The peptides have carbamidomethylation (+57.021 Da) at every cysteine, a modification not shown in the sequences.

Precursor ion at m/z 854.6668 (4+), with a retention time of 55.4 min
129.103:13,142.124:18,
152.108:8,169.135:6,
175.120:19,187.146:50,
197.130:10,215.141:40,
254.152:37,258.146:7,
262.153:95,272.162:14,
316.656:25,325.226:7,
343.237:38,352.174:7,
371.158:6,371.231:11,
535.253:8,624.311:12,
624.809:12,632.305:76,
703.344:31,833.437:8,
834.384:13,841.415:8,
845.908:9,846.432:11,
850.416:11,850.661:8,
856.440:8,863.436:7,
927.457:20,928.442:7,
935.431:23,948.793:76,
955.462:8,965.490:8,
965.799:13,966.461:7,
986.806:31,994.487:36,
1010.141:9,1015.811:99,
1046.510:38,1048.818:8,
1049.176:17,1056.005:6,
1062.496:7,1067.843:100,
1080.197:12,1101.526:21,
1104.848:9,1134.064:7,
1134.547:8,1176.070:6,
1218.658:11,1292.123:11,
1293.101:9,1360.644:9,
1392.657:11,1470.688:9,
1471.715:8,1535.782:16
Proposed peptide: LTGVSNPITVRAMGSRFGSWM(ox)TDTMAPSADSR (prob. 0.60); else LTGVSNPITVRAM(ox)GSRFGSWMTDTMAPSADSR (prob. 0.30)
Same sequence; the site is what is uncertain.
Protein match: Noelin-2 (OLFM2, O95897)
Ions assigned for the first candidate:
* 175.120 = y1
* 187.146 = a2
* 197.130 = b2-H2O
* 215.141 = b2
* 254.152 = b3-H2O
* 258.146 = int TGV
* 262.153 = y2
* 272.162 = b3
* 316.656 = y6(2+)
* 343.237 = a4
* 352.174 = y7(2+)
* 371.158 = int PSAD
* 371.231 = b4
* 535.253 = y5
* 632.305 = y6
* 703.344 = y7
* 834.384 = y8
* 850.416 = parent-NH3(4+)
* 850.661 = parent-NH3(4+) iso1
* 935.431 = y9
* 948.793 = y26(3+)
* 986.806 = y27(3+)
* 1015.811 = y28(3+)
* 1067.843 = y30(3+)
* 1101.526 = y31(3+)
* 1470.688 = y27-H2O(2+)

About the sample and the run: The origin of the sample is Homo sapiens. Proteins were digested with trypsin. The fragments were produced by HCD.